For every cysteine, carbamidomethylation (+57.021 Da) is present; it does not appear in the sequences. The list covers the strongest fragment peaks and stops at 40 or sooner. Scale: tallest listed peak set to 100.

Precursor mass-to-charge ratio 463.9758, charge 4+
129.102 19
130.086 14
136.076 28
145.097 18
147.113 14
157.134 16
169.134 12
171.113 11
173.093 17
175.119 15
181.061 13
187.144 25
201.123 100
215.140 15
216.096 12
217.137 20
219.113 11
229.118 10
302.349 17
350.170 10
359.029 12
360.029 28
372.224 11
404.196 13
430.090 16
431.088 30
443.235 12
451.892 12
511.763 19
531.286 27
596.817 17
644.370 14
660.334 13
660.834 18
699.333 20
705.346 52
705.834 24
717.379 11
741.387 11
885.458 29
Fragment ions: 129.102 y1-18 | 130.086 y1-17 | 147.113 y1 | 216.096 b2 | 404.196 y3 | 443.235 y7^2 | 511.763 y8^2 | 596.817 y10^2 | 705.346 y12^2 | 885.458 y7
Sequences that fit:
1) SQDLGCGLHPDRLPCK [probable]
Mods: only the fixed ones | Molecular formula: C76H125N25O25S2 | Cleavages seen: 7 of 15 | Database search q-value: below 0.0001 | Protein match: Uncharacterized protein (QR46_0490, A0A132NZL4) | Protein positions: 324-339 | Protein's organism: Giardia duodenalis | Measured neutral mass: 1851.874 Da

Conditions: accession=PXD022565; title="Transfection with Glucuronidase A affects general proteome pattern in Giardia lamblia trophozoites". Species of origin: Giardia duodenalis assemblage B. Sample conditions: strain: WBC6; material: trophozoites; genotype: wild type (untransfected); medium: modified TYI-S-33. The digest was prepared with trypsin. Precursors were fragmented using HCD; instrument: Q Exactive HF.